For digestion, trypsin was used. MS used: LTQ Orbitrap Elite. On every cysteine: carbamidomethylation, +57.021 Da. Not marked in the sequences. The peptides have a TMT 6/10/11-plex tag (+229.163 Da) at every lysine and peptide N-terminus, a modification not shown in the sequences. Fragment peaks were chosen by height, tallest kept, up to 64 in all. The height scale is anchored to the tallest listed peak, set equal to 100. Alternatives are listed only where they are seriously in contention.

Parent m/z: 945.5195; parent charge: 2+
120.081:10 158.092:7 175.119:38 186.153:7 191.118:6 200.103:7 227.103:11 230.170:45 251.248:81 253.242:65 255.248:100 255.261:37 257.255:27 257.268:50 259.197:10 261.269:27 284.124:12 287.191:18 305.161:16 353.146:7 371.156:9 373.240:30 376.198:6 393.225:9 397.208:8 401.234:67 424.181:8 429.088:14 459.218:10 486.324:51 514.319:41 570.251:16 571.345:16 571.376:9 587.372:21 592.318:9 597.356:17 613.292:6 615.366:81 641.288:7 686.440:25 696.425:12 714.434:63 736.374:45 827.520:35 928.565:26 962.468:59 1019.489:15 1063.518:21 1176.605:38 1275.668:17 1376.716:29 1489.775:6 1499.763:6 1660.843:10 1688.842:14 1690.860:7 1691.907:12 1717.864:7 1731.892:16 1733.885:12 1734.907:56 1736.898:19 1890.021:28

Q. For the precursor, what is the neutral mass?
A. From (m/z − 1.00728) × 2 we get 1889.024 Da.

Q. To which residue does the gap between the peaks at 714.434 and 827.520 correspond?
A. The peaks are 113.086 apart, matching leucine or isoleucine (L/I) with residue mass 113.084.

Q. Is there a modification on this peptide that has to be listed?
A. No modifications to list.

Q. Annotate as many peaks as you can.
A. y1 175.119 | y3 393.225 | y5 592.318 | y7 736.374 | y9 962.468 | y10 1063.518 | y11 1176.605 | y12 1275.668 | y13 1376.716 | b1 287.191 | b2 401.234 | b3 514.319 | b4 615.366 | b5 714.434 | b6 827.520 | b7 928.565 | y1-NH3 158.092 | y2-NH3 305.161 | y3-NH3 376.198 | b4-H2O 597.356 | b5-H2O 696.425 | a1 259.197 | a2 373.240 | a3 486.324 | a4 587.372 | a5 686.440 | prec 1890.021 | int. AQ 200.103 | int. PE 227.103 | int. PEG 284.124 | int. PEGS 371.156 | int. PEGSAQ 570.251 | imm. F 120.081 | intact tag 230.170

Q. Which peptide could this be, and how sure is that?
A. GNLTVITPEGSAQAFR
Est. probability: 0.99